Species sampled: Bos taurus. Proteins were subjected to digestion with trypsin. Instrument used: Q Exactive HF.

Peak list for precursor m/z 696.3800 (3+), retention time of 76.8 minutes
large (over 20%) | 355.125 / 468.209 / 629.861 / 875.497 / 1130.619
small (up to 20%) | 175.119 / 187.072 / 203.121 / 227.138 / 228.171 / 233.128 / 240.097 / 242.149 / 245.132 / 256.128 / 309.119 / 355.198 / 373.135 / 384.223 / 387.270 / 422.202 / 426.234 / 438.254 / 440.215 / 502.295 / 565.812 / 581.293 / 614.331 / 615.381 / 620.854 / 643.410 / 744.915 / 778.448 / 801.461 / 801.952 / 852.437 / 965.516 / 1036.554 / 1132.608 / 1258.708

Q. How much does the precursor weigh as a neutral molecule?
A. 2086.118 Da, i.e. (m/z − 1.00728) × 3.

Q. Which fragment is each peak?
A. 175.119 = y1 +R, 387.270 = y3 +IV, 502.295 = y4 +D, 615.381 = y5 +L, 778.448 = y6 +Y, 875.497 = y7 +P, 438.254 = y7^2+, 1130.619 = y10 +PGT, 565.812 = y10^2+, 1258.708 = y11 +K, 629.861 = y11^2+, 744.915 = y13^2+ +MV, 801.461 = y14^2+ +L, 187.072 = b2 +EG, 373.135 = b4 +AD, 620.854 = y11-H2O^2+, 240.097 = b3-H2O, 355.125 = b4-H2O, 468.209 = b5-H2O, 581.293 = b6-H2O, 1036.554 = b10-H2O, 228.171 = int. VK, 245.132 = int. LM, 256.128 = int. PGT, 384.223 = int. KPGT

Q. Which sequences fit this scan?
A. EGADLLMVKPGTPYLDIVR (0.99)